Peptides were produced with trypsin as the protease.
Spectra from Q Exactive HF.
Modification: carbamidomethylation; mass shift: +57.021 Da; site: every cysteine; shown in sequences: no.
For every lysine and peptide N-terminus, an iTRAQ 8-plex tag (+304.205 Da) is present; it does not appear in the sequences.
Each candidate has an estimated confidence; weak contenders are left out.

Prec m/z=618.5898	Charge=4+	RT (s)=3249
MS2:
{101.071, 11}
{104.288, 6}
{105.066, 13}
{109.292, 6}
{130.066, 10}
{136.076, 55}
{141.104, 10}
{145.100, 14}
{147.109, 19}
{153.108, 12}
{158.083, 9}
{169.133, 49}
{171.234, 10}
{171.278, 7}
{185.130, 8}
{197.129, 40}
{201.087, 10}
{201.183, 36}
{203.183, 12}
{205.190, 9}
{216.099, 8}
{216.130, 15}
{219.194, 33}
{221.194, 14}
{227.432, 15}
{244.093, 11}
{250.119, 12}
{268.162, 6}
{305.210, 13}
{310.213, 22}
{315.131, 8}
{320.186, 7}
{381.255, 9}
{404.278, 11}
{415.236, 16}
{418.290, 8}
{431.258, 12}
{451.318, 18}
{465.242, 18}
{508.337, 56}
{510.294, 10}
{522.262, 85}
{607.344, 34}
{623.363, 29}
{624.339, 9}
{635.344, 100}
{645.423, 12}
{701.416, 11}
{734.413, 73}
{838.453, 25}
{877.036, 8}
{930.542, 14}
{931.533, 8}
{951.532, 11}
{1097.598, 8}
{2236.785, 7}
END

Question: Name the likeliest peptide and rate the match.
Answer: CGLVPVLAENYLSQDGK
Posterior probability: 99%
Could also be: -

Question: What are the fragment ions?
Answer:
ion	m/z
y1	451.318
y2	508.337
y3	623.363
y5	838.453
y6	951.532
b1	465.242
b2	522.262
b3	635.344
b4	734.413
b6	930.542
a3	607.344
internal VP-CO	169.133
internal VP	197.129
internal AE	201.087
internal EN	244.093
internal LVP	310.213
internal AEN	315.131
imm(Q)	101.071
imm(Y)	136.076
tag ion	305.210

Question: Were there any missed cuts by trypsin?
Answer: Zero.